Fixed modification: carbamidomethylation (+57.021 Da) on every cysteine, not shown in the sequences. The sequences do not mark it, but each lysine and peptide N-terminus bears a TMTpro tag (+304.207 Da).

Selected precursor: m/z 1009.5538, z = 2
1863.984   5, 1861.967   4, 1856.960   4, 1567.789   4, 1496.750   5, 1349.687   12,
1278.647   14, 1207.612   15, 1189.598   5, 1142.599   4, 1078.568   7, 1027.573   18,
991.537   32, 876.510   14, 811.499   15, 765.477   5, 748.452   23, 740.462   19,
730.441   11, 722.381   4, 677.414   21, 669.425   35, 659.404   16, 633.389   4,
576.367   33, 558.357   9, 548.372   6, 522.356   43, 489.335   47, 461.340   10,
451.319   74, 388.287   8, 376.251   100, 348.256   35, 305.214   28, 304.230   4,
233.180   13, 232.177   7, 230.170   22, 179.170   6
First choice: ALSTAQDSEAAFAK
Posterior probability: 99%
PTMs: only the fixed ones
Chemical formula: C76[13C]14H146N18[15N]4O29
Theoretical neutral mass: 2017.0977 Da
Precursor error: -2.3 ppm
Matched intensity: 89%
Protein: Telomeric repeat-binding factor (Terf2, D3ZJF7)
Location: 331-344
Protein's organism: Rattus norvegicus
Observed mass: 2017.093 Da
Fragment assignments:
305.21 intact tag
348.26 a1
376.25 b1
451.32 y1
461.34 a2
489.34 b2
522.36 y2
548.37 a3
558.36 b3-H2O
576.37 b3
659.40 b4-H2O
669.43 y3
677.41 b4
730.44 b5-H2O
740.46 y4
748.45 b5
811.50 y5
876.51 b6
991.54 b7
1027.57 y7
1078.57 b8
1142.60 y8
1189.60 b9-H2O
1207.61 b9
1278.65 b10
1349.69 b11
1496.75 b12
1567.79 b13

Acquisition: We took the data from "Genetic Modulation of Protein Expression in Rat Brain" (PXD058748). Source species: Rattus norvegicus. Digestion protease: trypsin. Precursors were fragmented using HCD; instrument: Orbitrap Fusion.